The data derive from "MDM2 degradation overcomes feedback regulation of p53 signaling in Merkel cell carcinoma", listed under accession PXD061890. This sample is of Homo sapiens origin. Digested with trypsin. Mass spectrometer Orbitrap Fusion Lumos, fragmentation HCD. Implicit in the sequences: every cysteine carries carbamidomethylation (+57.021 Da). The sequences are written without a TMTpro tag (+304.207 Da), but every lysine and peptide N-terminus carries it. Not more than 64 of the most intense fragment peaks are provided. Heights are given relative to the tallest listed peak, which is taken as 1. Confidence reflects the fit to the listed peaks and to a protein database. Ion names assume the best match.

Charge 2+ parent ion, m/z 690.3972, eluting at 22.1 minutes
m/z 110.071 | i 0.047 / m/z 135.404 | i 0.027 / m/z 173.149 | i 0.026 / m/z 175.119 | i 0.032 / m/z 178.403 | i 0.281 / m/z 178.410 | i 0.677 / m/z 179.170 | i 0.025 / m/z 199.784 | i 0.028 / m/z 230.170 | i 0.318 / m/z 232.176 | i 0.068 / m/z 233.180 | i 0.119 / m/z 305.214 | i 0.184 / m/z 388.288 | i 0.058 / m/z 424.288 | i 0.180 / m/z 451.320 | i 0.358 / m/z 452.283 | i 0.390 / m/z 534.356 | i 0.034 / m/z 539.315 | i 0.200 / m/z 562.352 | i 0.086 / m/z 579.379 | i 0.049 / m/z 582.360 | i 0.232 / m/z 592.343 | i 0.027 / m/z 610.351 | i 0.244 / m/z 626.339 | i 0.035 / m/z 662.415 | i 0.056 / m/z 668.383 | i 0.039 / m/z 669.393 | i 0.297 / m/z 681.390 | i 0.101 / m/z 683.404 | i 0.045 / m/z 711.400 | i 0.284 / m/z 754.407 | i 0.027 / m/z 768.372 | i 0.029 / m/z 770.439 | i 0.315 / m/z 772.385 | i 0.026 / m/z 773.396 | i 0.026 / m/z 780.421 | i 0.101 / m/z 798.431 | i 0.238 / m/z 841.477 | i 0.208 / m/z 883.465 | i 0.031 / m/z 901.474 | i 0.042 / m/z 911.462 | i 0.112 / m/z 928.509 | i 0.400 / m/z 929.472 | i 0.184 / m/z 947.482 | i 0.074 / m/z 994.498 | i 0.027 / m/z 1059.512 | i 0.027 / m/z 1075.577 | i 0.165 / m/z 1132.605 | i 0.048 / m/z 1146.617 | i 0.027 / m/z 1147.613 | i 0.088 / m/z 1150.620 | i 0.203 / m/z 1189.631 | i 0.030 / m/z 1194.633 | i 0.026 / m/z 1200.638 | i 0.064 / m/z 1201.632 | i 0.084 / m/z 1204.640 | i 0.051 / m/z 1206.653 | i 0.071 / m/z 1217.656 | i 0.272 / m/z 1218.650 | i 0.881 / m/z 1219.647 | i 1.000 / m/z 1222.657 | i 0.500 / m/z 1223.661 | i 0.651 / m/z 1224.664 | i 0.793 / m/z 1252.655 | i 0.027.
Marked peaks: 451.320 is y1 +K, 582.360 is y2 +M, 669.393 is y3 +S, 770.439 is y4 +T, 841.477 is y5 +A, 928.509 is y6 +S, 452.283 is b1 +F, 539.315 is b2 +S, 610.351 is b3 +A, 711.400 is b4 +T, 798.431 is b5 +S, 929.472 is b6 +M, 592.343 is b3-18, 780.421 is b5-18, 911.462 is b6-18, 424.288 is a1, 683.404 is a4, 901.474 is a6, 681.390 is precursor-18^2, 305.214 is whole tag
Likeliest peptide: FSATSMK, 99%
Molecular formula: C49[13C]14H104N10[15N]4O17S
Cleavages seen: 6 of 6
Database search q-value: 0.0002
Protein: Nischarin (NISCH, Q9Y2I1)
Location: 249-255
Species: Homo sapiens
Precursor neutral mass: 1378.780 Da
Order taken from the database: none